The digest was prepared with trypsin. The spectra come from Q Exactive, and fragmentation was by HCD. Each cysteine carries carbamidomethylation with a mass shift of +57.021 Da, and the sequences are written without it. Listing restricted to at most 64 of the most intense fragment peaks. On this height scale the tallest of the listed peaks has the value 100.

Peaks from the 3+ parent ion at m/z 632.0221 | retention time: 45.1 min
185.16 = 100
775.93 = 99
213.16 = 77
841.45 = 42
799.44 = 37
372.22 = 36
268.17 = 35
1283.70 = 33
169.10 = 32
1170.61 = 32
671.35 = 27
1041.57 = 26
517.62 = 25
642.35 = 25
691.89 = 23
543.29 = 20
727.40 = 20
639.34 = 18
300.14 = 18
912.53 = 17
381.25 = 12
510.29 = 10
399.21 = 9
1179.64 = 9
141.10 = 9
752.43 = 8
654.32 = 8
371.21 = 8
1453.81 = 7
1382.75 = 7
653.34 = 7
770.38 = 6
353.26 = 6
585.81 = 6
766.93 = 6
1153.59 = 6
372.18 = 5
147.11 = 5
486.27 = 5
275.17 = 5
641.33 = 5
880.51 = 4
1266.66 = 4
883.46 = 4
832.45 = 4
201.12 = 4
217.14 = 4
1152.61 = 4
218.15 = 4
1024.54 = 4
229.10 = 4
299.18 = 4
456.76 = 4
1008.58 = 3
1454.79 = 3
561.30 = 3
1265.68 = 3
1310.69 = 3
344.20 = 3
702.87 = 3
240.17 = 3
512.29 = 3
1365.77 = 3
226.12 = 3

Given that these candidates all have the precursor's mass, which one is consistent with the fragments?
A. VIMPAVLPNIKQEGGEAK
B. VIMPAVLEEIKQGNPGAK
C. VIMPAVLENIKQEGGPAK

Option B. Matches among the b and y ions: 15 for A, 24 for B and 17 for C.

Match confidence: 0.99
Assigned peaks:
y1 147.11
y2 218.15
y3 275.17
y4 372.22
y5 486.27
y6 543.29
y7 671.35
y8 799.44
y9 912.53
y9²⁺ 456.76
y10 1041.57
y11 1170.61
y11²⁺ 585.81
y12 1283.70
y12²⁺ 642.35
y13 1382.75
y13²⁺ 691.89
y14 1453.81
y14²⁺ 727.40
y15²⁺ 775.93
y15³⁺ 517.62
y16²⁺ 841.45
y16³⁺ 561.30
b2 213.16
b3 344.20
b5 512.29
y2-NH3 201.12
y7-NH3 654.32
y10-NH3 1024.54
y11-NH3 1153.59
y12-H2O 1265.68
y12-NH3 1266.66
y15-H2O²⁺ 766.93
y16-H2O²⁺ 832.45
a2 185.16
int. PA-CO 141.10
int. PA 169.10
int. PGA 226.12
int. MP 229.10
int. PAV 268.17
int. MPA 300.14
int. LEE 372.18
int. PAVL 381.25
int. MPAV 399.21
int. PAVLE 510.29
int. PAVLEE 639.34